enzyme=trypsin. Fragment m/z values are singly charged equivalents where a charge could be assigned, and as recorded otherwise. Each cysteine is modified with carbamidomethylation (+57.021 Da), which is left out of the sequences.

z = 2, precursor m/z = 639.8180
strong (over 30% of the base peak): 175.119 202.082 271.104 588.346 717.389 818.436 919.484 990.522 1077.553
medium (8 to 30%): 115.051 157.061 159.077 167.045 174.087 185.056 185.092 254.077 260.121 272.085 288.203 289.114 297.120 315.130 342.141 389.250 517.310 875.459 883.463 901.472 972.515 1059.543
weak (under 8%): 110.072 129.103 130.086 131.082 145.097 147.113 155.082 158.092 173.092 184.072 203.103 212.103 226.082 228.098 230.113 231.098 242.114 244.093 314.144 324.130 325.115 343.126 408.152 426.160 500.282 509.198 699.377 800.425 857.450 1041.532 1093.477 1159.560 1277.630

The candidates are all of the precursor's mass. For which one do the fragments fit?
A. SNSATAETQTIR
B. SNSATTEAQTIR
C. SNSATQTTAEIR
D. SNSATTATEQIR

The peptide is SNSATTEAQTIR (B).

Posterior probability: 99%
Assignments: 131.082 SA-28 internal, 145.097 AT-28 internal, 155.082 AT-18 internal, 158.092 y1-17, 159.077 SA internal, 173.092 AT internal, 174.087 a2, 175.119 y1, 184.072 b2-18, 185.056 b2-17, 185.092 TT-18 internal, 202.082 b2, 203.103 TT internal, 212.103 QT-18 internal, 230.113 QT internal, 231.098 TE internal, 271.104 b3-18, 272.085 b3-17, 288.203 y2, 289.114 b3, 342.141 b4-18, 343.126 b4-17, 389.250 y3, 500.282 y4-17, 517.310 y4, 588.346 y5, 699.377 y6-18, 717.389 y6, 800.425 y7-18, 818.436 y7, 901.472 y8-18, 919.484 y8, 972.515 y9-18, 990.522 y9, 1059.543 y10-18, 1077.553 y10